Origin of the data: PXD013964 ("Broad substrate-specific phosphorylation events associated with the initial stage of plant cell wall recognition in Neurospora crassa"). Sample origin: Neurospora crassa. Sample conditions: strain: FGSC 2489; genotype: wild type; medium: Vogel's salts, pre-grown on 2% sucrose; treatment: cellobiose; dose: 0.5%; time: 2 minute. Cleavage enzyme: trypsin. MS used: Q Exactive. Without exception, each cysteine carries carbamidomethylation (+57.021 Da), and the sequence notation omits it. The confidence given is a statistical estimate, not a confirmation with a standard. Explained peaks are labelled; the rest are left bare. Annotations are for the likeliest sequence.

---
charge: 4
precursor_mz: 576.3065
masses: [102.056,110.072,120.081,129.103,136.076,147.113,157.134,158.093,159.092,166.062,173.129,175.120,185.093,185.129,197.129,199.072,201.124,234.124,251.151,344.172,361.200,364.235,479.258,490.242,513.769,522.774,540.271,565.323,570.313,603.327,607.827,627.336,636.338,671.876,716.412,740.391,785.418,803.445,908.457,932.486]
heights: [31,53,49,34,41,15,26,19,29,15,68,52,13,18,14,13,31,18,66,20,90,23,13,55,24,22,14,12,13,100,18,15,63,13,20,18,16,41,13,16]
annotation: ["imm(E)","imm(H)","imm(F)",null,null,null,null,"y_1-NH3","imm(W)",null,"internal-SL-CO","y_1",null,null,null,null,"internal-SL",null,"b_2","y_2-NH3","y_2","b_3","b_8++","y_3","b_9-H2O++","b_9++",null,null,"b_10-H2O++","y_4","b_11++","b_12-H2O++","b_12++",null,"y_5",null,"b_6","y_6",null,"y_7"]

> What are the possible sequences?
1. LHLFHHATSLGGVESLIEWR [0.99]

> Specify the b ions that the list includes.
b2, b3, b6, b8, b9, b11 and b12.

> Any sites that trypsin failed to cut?
No missed sites.

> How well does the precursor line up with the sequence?
m/z calculated: 576.3077. Resulting error: -2.1 ppm.

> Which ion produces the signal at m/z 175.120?
The signal at m/z 175.120 corresponds to y_1, namely the last residue (R), charge 1+.